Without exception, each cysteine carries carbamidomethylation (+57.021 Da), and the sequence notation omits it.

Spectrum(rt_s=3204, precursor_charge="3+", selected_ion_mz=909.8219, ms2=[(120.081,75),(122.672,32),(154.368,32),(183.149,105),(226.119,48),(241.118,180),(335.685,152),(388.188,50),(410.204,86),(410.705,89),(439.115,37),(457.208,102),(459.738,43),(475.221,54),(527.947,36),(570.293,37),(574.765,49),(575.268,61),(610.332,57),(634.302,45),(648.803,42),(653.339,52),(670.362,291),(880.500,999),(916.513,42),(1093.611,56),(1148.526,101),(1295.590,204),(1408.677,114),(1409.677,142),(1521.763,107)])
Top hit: [Delta:H(2)C(2)]-VDFSLSSDRDFILLNVPIPQAQAR
Confidence in the match: 0.40
Other possibilities: nothing close
Measured neutral mass: 2726.444 Da
Ion assignments: Imm-F = 120.081; internal PQ = 226.119; b2+ = 241.118; y6++ = 335.685; b3+ = 388.188; b4-H2O+ = 457.208; b4+ = 475.221; b5-H2O+ = 570.293; b10++ = 574.765; b10++ M+1 = 575.268; y6-NH3+ = 653.339; y6+ = 670.362; y8+ = 880.500; y10+ = 1093.611; b10+ = 1148.526; b11+ = 1295.590; b12+ = 1408.677; b12+ M+1 = 1409.677; b13+ = 1521.763

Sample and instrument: The proteins underwent trypsin digestion. Mass spectrometer used: Q Exactive.